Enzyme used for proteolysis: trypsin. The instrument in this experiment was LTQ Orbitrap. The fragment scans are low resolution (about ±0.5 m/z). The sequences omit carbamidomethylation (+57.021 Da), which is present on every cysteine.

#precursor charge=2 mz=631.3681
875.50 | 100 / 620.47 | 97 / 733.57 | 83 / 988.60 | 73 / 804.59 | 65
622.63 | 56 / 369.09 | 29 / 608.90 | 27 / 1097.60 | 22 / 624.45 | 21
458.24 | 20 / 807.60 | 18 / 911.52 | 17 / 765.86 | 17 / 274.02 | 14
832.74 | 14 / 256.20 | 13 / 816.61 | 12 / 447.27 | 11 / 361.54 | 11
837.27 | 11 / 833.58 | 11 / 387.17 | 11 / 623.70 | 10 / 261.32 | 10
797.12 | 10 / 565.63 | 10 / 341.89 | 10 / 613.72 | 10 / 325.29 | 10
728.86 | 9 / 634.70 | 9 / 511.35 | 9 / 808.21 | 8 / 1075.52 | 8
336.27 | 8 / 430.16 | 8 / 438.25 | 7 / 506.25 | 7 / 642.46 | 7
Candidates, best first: {"WSIAAINFVLK": 0.99}
Modified residues: none
Theoretical neutral mass: 1260.7230 Da
Cleavages seen: 7 of 10
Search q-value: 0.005
Observed mass: 1260.722 Da
Residues the ladder does not order: F8-K11
Annotation: b2-H2O 256.20, b2 274.02, b3-H2O 369.09, b3 387.17, a4 430.16, y8++ 438.25, b4 458.24, y4 506.25, b5-H2O 511.35, y5 620.47, prec-H2O++ 622.63, b6-H2O 624.45, b6 642.46, y6 733.57, y7 804.59, y8 875.50, y9 988.60, y10 1075.52, b10-H2O 1097.60